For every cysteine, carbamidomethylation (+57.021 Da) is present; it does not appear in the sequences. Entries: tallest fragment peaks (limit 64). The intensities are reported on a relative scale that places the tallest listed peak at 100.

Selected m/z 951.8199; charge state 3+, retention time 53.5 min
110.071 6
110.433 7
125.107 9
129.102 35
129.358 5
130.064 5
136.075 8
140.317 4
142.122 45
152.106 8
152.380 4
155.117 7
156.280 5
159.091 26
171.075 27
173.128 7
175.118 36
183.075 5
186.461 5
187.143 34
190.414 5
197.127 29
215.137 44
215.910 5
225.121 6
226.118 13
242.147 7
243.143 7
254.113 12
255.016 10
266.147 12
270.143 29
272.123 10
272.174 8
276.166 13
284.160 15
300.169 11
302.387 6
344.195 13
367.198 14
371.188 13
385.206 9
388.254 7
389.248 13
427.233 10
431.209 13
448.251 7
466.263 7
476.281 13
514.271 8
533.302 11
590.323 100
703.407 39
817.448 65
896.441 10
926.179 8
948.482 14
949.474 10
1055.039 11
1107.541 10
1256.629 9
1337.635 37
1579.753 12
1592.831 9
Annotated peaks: 159.09 [Imm-W]; 175.12 [y1]; 187.14 [a2]; 197.13 [b2-H2O]; 215.14 [b2]; 242.15 [internal LQ]; 243.14 [internal NK]; 272.17 [internal LW-CO]; 276.17 [y2]; 284.16 [b3-H2O]; 300.17 [internal LW]; 344.20 [internal VML]; 385.21 [b4-H2O]; 389.25 [y3]; 431.21 [internal MLW]; 476.28 [y4]; 533.30 [y5]; 590.32 [y6]; 703.41 [y7]; 817.45 [y8]; 896.44 [y18-NH3²⁺]; 948.48 [y9]; 1337.64 [y14]
Sequence: LTSTVMLWLQTNKSGSGTMNLGGSLTR [90%]
Modifications: none
Precursor error: -5.1 ppm
Explained intensity: 57%
Protein: F-actin-capping protein subunit beta (CAPZB, P47756)

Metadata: The sample was obtained from Homo sapiens. Proteins were subjected to digestion with trypsin. The experiment used HCD for fragmentation.